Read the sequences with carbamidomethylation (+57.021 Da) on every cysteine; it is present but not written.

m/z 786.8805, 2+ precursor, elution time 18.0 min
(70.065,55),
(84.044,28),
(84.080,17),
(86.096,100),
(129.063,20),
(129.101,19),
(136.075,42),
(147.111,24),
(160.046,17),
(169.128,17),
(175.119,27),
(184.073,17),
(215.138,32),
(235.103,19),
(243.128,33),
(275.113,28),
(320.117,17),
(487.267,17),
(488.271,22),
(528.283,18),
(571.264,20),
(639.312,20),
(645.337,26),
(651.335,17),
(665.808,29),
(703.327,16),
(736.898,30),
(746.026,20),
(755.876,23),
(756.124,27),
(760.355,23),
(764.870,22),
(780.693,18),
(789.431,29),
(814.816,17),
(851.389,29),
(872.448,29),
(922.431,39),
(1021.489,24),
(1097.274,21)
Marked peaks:
70.07 → Imm-P
86.10 → Imm-L/I
136.08 → Imm-Y
175.12 → y1
639.31 → y5
851.39 → y7
922.43 → y8
1021.49 → b10
Sequence: FSGFLVAPDSDVYR
Certainty: 0.90
Precursor mass error: -9.9 ppm
Share of listed intensity explained: 32%
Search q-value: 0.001

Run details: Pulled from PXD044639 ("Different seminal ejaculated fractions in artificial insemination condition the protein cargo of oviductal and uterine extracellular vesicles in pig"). The sample was obtained from Sus scrofa domesticus. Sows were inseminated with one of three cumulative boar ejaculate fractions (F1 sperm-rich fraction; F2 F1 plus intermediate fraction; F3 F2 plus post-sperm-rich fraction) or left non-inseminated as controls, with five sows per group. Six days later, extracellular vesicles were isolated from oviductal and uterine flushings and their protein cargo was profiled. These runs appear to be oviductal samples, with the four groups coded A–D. Conditions of this sample: strain: Large White x Landrace crossbred sows; time: day 6 after onset of estrus or insemination; method: Agilent 6550 Q-TOF, reversed-phase C18, positive ESI, auto MS/MS. The peptides result from digestion with trypsin. Precursors were fragmented using CID.